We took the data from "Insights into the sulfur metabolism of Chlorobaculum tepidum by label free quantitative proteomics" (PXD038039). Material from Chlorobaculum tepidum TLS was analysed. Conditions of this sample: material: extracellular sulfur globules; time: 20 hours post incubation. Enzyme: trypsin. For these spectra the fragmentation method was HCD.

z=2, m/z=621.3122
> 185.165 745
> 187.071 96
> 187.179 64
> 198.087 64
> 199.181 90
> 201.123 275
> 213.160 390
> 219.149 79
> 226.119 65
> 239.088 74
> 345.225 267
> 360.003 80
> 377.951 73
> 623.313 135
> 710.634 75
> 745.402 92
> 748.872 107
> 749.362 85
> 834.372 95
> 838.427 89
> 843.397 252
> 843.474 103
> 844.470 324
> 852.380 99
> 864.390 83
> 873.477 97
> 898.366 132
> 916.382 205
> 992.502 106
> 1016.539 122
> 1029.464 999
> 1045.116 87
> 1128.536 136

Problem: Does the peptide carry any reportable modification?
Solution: No modifications to list.

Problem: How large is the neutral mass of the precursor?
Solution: In daltons, 1240.610, from (m/z − 1.00728) × 2.

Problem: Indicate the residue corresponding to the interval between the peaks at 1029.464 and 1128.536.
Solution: The interval measures 99.072 and matches valine (V), residue mass 99.068.

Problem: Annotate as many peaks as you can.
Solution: 345.225 (y3 +GIR) | 623.313 (y5 +YD) | 843.397 (y7 +GY) | 1029.464 (y9 +GE) | 1128.536 (y10 +V) | 213.160 (b2 +LV) | 185.165 (a2) | 187.071 (internal GE)

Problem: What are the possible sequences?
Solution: LVGEGYYDGIR, probability 0.99

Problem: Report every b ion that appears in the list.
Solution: b2.

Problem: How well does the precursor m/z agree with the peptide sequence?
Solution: The error is +0.8 ppm, given a calculated m/z of 621.3117.